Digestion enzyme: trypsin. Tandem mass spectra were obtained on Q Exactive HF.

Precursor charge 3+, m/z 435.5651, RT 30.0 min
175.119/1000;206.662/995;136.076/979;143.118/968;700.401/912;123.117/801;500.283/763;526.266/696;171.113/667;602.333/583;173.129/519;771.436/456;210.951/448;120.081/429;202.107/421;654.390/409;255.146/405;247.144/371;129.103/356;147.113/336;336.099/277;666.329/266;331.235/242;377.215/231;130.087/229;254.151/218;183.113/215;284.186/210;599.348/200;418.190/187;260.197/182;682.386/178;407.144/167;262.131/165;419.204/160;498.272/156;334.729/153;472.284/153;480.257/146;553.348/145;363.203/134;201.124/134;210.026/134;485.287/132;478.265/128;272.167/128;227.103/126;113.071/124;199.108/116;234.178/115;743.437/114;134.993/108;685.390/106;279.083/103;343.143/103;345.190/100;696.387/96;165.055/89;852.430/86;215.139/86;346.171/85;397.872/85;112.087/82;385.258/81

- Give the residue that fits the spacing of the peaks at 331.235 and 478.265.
  Gap 147.030: methionine (M) with oxidation, residue mass 147.035.

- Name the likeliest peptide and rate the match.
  {"KAYYLGMM[Oxidation]ALK": "probable", "KAYYLGM[Oxidation]MALK": "outside chance"}
The site of the modification is ambiguous.

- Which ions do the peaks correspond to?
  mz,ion
129.10,y1-H2O
130.09,y1-NH3
136.08,imm(Y)
147.11,y1
183.11,b2-NH3
260.20,y2
331.24,y3
345.19,b3-H2O
363.20,b3
478.27,y4
498.27,a4
526.27,b4
602.33,y6-CH4SO
666.33,y6

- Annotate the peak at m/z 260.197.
  m/z 260.197, ion y2, the last 2 residues (LK), charge 1+.

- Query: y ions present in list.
  y1, y2, y3, y4 and y6.